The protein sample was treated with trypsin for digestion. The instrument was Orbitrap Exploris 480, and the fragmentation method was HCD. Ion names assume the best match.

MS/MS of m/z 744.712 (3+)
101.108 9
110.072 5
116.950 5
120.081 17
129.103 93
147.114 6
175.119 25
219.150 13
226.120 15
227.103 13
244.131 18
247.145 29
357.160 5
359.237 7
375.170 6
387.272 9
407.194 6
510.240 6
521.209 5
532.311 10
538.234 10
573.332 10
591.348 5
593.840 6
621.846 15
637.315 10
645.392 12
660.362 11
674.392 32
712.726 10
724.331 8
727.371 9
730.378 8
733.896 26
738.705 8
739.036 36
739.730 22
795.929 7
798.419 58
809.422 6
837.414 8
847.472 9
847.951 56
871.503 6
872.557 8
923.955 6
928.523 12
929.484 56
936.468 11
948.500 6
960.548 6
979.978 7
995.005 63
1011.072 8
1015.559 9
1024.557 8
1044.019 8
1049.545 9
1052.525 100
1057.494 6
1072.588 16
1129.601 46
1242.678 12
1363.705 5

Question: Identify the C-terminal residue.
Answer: Arginine, R.

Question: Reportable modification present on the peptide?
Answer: No, none.

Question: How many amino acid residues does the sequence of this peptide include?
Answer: 19 residues.

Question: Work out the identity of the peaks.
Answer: y1+ 175.119, y3+ 387.272, y7+ 847.472, y12++ 660.362, y13++ 733.896, y14++ 798.419, y15++ 847.951, y16++ 929.484, y17++ 995.005, y18++ 1052.525, b2+ 244.131, b3+ 375.170, b4+ 538.234, b17++ 979.978, b2-H2O+ 226.120, b2-NH3+ 227.103, b3-H2O+ 357.160, b4-NH3+ 521.209, a1+ 101.108, a4+ 510.240, precursor-H2O+++ 738.705, precursor-NH3+++ 739.036, imm F 120.081

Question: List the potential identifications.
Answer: KDMYVEFGGTRTPSFELVR [almost certain]

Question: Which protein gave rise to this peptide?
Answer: CO-methylating acetyl-CoA synthase (SAMN02745219_00980, A0A1M6DN89, Desulfofundulus thermosubterraneus), residues 339 to 357; it is shared, with other genes numbering 1.